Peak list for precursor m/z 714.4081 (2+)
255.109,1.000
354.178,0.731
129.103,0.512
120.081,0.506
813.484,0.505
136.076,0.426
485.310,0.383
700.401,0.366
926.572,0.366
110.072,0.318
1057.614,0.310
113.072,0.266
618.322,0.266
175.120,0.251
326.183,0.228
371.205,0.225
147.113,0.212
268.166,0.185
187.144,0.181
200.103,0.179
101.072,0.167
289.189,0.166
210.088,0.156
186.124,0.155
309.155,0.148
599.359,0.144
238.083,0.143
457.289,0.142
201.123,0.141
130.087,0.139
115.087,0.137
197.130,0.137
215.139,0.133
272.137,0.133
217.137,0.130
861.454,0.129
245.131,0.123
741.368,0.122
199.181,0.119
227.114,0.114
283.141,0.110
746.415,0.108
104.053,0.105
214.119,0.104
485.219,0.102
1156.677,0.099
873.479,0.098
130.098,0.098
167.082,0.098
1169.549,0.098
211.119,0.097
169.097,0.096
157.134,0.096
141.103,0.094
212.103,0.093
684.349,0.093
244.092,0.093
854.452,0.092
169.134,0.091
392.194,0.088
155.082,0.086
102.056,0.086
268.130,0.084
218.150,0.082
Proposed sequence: R[Deamidated]NVMILTNPVAAK (0.99)
Mods: citrullination on R1
Calculated mass: 1426.7966 Da
Protein match: Testin (TES, Q9UGI8)
Order not fixed by the main ion series: R1-N2, P9-V10
Peak assignments: 255.109 [b2-NH3], 354.178 [b3-NH3], 129.103 [y1-H2O], 813.484 [y8], 485.310 [y5], 700.401 [y7], 926.572 [y9], 1057.614 [y10], 371.205 [b3], 147.113 [y1], 268.166 [internal PVA], 187.144 [internal LT-CO], 289.189 [y3], 186.124 [internal NV-CO], 599.359 [y6], 457.289 [internal VMIL], 201.123 [y2-NH3], 130.087 [y1-NH3], 197.130 [internal PV], 215.139 [internal LT], 272.137 [b2], 217.137 [internal MI-CO], 245.131 [internal MI], 104.053 [imm. M], 214.119 [internal NV], 485.219 [b4-NH3], 1156.677 [y11], 130.098 [a1], 212.103 [internal NP], 169.134 [internal PV-CO], 218.150 [y2]

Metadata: Sample origin: Homo sapiens. Sample conditions: material: colon mucosa biopsy; clinical group: rheumatoid arthritis, gastrointestinal healthy; method: label-free LC-MS/MS, Q Exactive Plus, positive DDA. Protease for the digest: trypsin. Tandem mass spectra were obtained by HCD.